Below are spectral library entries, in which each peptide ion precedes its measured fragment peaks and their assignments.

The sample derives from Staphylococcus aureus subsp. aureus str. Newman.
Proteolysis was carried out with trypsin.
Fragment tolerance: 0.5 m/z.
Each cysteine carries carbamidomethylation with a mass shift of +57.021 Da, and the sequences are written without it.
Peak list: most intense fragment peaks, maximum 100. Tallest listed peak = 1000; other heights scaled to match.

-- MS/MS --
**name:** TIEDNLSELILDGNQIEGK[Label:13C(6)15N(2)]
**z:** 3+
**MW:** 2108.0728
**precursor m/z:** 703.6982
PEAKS
#1 215.21: 22 b2
#2 246.23: 11
#3 282.28: 10
#4 284.41: 13
#5 315.25: 13
#6 323.30: 10
#7 340.30: 32
#8 341.19: 28
#9 347.34: 18
#10 355.13: 12
#11 383.31: 16
#12 384.35: 13
#13 401.35: 14
#14 403.38: 10
#15 427.38: 21
#16 432.52: 18
#17 454.41: 33 y4
#18 455.39: 20
#19 477.39: 20
#20 496.45: 29
#21 501.08: 20
#22 508.57: 21 b9^2
#23 541.56: 24
#24 542.32: 29
#25 544.48: 35
#26 564.71: 80 b10^2
#27 582.49: 44 y5
#28 590.43: 43
#29 594.78: 38
#30 621.46: 103 b11^2
#31 625.48: 153
#32 636.25: 242
#33 649.59: 99
#34 685.49: 120
#35 686.47: 89
#36 691.61: 100
#37 694.66: 83
#38 731.49: 100
#39 753.57: 128 y7
#40 755.13: 47
#41 756.07: 55
#42 771.76: 47
#43 781.08: 75
#44 799.92: 53
#45 827.35: 79
#46 828.54: 157 b15^2
#47 854.84: 288
#48 860.65: 67
#49 867.73: 63
#50 868.57: 187 y8
#51 884.90: 157 b16^2
#52 902.59: 75 b8
#53 919.02: 64
#54 941.47: 183
#55 948.16: 76 y17^2
#56 949.59: 190 b17^2
#57 962.83: 1000
#58 963.77: 82
#59 980.89: 61
#60 981.77: 149 y9
#61 1015.62: 115 b9
#62 1039.63: 19
#63 1068.71: 14
#64 1079.03: 14
#65 1079.81: 16
#66 1094.76: 29 y10
#67 1110.75: 67 b10-H2O
#68 1128.69: 108 b10
#69 1166.38: 11
#70 1175.83: 13
#71 1178.72: 17
#72 1192.79: 13
#73 1205.92: 11
#74 1215.16: 17
#75 1223.93: 13
#76 1241.83: 43 b11
#77 1253.84: 16
#78 1357.03: 21
Confidence in the match: 0.99

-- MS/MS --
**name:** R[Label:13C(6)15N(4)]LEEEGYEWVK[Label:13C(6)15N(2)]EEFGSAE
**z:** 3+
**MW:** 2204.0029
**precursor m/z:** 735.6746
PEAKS
#1 218.97: 78
#2 228.28: 12
#3 239.30: 10
#4 260.08: 42
#5 265.21: 18
#6 266.15: 16
#7 280.09: 19
#8 282.11: 12
#9 312.36: 12
#10 317.89: 23
#11 345.26: 32 y4-H2O
#12 363.22: 110 y4
#13 379.20: 23
#14 402.13: 37
#15 407.23: 27
#16 409.23: 35 b3
#17 425.38: 28
#18 426.30: 25
#19 434.28: 38
#20 475.27: 31
#21 493.57: 49
#22 510.34: 61
#23 512.26: 27
#24 534.27: 27
#25 541.26: 34
#26 577.42: 47
#27 588.41: 46
#28 595.07: 45
#29 601.79: 96 b9^2
#30 618.47: 186
#31 637.38: 81
#32 651.36: 197
#33 656.47: 83
#34 657.12: 243
#35 662.64: 87
#36 680.74: 194
#37 717.50: 171
#38 718.46: 103
#39 719.58: 214 b11^2
#40 720.84: 92
#41 723.63: 475
#42 726.50: 160
#43 768.26: 75 y7
#44 774.54: 81
#45 783.90: 186 b12^2
#46 797.47: 57
#47 809.25: 58
#48 838.17: 85
#49 848.33: 691 b13^2
#50 864.21: 72
#51 866.53: 58
#52 879.83: 96
#53 887.46: 88 b7
#54 904.37: 228 y8
#55 920.00: 100
#56 921.91: 661 b14^2
#57 950.47: 172 b15^2
#58 975.83: 81
#59 984.94: 571 b16-H2O^2
#60 993.90: 872 b16^2
#61 1003.52: 98 y9
#62 1016.49: 148 b8
#63 1020.58: 187
#64 1029.40: 1000 b17^2
#65 1030.17: 76
#66 1074.67: 23
#67 1075.95: 20
#68 1088.89: 22
#69 1152.64: 15
#70 1160.84: 13
#71 1164.56: 15
#72 1173.03: 26
#73 1177.63: 28
#74 1181.70: 16
#75 1185.80: 18
#76 1202.72: 82
#77 1229.80: 42
#78 1232.96: 36
#79 1244.72: 19
#80 1272.43: 21
#81 1283.02: 24
#82 1286.75: 23
#83 1300.57: 19
#84 1301.82: 149
#85 1319.47: 24
Confidence in the match: 0.99

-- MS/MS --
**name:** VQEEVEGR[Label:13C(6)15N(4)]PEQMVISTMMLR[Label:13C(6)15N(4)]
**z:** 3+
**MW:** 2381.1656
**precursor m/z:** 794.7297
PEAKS
#1 228.09: 15
#2 256.32: 12
#3 257.18: 11
#4 279.14: 11
#5 284.07: 26
#6 292.31: 13
#7 298.15: 18
#8 346.14: 16
#9 352.01: 20
#10 357.33: 23 b3
#11 358.26: 16
#12 387.22: 17
#13 389.45: 17
#14 393.19: 19
#15 399.29: 30
#16 429.24: 35 y3
#17 430.95: 18
#18 438.24: 19
#19 468.31: 28 b4-H2O
#20 469.36: 37
#21 484.35: 21
#22 486.27: 44 b4
#23 537.62: 108
#24 538.36: 61
#25 558.52: 48
#26 560.27: 47 y4
#27 573.05: 49
#28 587.53: 143
#29 588.73: 114
#30 629.36: 51
#31 643.70: 92
#32 644.53: 79
#33 646.42: 99 b11^2
#34 661.32: 125 y5
#35 662.53: 67
#36 695.24: 82
#37 709.43: 77
#38 712.01: 321 b12^2
#39 723.49: 167 y12^2
#40 748.46: 228 y6
#41 761.66: 396 b13^2
#42 768.67: 134
#43 776.57: 278
#44 777.56: 218
#45 782.76: 170
#46 785.71: 158
#47 834.80: 249 y14^2
#48 835.48: 130
#49 861.51: 415 y7
#50 862.56: 75 y7 M+1
#51 899.55: 247 y15^2
#52 906.79: 86
#53 908.21: 79
#54 937.60: 119 b8
#55 946.15: 135
#56 948.89: 133 y16^2
#57 954.09: 78
#58 968.73: 89 b17-H2O^2
#59 983.92: 363
#60 1005.65: 70
#61 1013.42: 188 y17^2
#62 1014.08: 115
#63 1040.54: 60
#64 1048.83: 64
#65 1050.74: 73
#66 1069.69: 71
#67 1078.22: 1000 y18^2
#68 1094.69: 48
#69 1095.74: 73
#70 1134.06: 45
#71 1163.69: 25 b10
#72 1168.52: 24
#73 1190.45: 24
#74 1207.79: 21
#75 1208.64: 61
#76 1209.80: 21
#77 1219.73: 28 y10
#78 1220.70: 24 y10 M+1
#79 1258.61: 14
#80 1265.61: 12
#81 1273.69: 17
#82 1291.82: 31 b11
#83 1328.74: 18
#84 1329.40: 10
#85 1388.77: 13
#86 1389.84: 39
#87 1390.82: 12
#88 1391.88: 11
#89 1395.00: 23
#90 1398.90: 13
#91 1422.78: 12
#92 1445.95: 16
#93 1452.87: 11
Confidence in the match: 0.99

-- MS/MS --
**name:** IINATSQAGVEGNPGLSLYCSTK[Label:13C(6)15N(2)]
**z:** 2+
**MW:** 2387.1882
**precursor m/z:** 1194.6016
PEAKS
#1 447.27: 33
#2 452.47: 22
#3 468.29: 21
#4 495.51: 39 b5-H2O
#5 552.31: 28
#6 556.47: 28
#7 572.37: 25 a6
#8 606.94: 34
#9 629.47: 29
#10 640.50: 21
#11 666.42: 129 y5
#12 670.49: 40
#13 687.31: 28
#14 694.30: 43
#15 697.10: 30
#16 710.43: 35 b7-H2O
#17 712.47: 35
#18 728.54: 27 b7
#19 753.52: 27
#20 779.49: 89 y6
#21 780.49: 104
#22 781.59: 31
#23 782.62: 35 b8-NH3
#24 799.61: 81 b8
#25 807.54: 44
#26 839.73: 28
#27 842.59: 37
#28 843.47: 24
#29 856.56: 24 b9
#30 857.57: 44
#31 866.42: 174 y7
#32 867.62: 54 y7 M+1
#33 921.70: 28
#34 927.68: 25 a10
#35 937.54: 53 b10-H2O
#36 938.63: 61 b10-NH3
#37 955.63: 123 b10
#38 956.54: 149
#39 971.54: 32
#40 1011.81: 30
#41 1013.57: 30
#42 1022.39: 63
#43 1023.22: 103
#44 1036.61: 94 y9
#45 1064.92: 74
#46 1066.37: 74
#47 1067.89: 98
#48 1081.91: 113 y21^2
#49 1115.62: 67 y10-H2O
#50 1133.71: 1000 y10
#51 1134.73: 486 y10 M+1
#52 1137.66: 66
#53 1141.71: 93 b12
#54 1142.69: 57 b12 M+1
#55 1159.97: 54
#56 1167.69: 43
#57 1177.02: 265
#58 1237.84: 59
#59 1238.82: 94 b13-NH3
#60 1239.81: 61 b13-NH3 M+1
#61 1247.81: 58 y11
#62 1248.71: 69
#63 1255.82: 146 b13
#64 1256.81: 114 b13 M+1
#65 1304.76: 280 y12
#66 1305.83: 91 y12 M+1
#67 1312.16: 21
#68 1335.88: 35
#69 1392.71: 35 b15-NH3
#70 1422.93: 22
#71 1433.95: 363 y13
#72 1434.89: 288 y13 M+1
#73 1504.90: 23 b16-H2O
#74 1522.65: 51
#75 1524.04: 76
#76 1532.94: 35 y14
#77 1534.20: 23
#78 1535.97: 33
#79 1541.74: 30
#80 1589.82: 223 y15
#81 1590.93: 293
#82 1591.69: 55
#83 1592.35: 28
#84 1609.89: 23 b17
#85 1610.86: 25 b17 M+1
#86 1643.08: 25
#87 1660.98: 136 y16
#88 1661.92: 78 y16 M+1
#89 1688.21: 23
#90 1705.94: 67 b18-NH3
#91 1707.04: 24 b18-NH3 M+1
#92 1723.32: 46
#93 1723.99: 53
#94 1772.17: 39
#95 1868.11: 21 b19-H2O
#96 1869.12: 22
#97 1876.07: 21 y18
#98 1877.09: 82
#99 1887.46: 49
#100 1910.25: 25
Confidence in the match: 0.99